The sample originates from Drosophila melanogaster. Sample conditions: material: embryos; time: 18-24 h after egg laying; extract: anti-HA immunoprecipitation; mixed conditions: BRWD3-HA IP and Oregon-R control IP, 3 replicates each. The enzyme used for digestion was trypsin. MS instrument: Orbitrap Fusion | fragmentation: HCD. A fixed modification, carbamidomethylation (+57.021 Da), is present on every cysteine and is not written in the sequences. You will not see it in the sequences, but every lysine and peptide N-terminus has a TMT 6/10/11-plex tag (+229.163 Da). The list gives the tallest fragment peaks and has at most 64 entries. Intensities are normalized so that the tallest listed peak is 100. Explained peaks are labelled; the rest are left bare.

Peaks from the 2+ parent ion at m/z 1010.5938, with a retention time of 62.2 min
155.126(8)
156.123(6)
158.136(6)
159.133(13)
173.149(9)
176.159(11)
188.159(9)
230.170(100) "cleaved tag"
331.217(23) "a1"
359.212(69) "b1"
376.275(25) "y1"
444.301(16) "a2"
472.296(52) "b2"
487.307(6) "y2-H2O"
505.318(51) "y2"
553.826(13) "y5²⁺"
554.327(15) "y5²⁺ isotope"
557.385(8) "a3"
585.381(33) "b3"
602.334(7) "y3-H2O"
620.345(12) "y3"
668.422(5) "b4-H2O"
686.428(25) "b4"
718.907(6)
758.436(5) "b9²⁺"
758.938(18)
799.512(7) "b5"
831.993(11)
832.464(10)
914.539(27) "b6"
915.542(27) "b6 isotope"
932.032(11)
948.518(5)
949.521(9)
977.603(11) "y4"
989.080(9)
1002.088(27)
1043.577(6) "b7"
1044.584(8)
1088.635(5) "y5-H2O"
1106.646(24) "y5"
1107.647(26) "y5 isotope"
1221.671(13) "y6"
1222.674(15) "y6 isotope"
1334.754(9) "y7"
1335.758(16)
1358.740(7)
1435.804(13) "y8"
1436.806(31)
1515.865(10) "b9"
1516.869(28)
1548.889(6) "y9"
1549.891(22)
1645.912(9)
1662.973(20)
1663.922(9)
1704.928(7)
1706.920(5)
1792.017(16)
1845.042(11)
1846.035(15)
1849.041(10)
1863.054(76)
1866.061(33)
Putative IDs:
  ELLTLDEKDEK: high
Modified residues: only the fixed ones; Precursor error: +1.1 ppm; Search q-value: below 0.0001; Taxon: Drosophila melanogaster; Precursor neutral mass: 2019.173 Da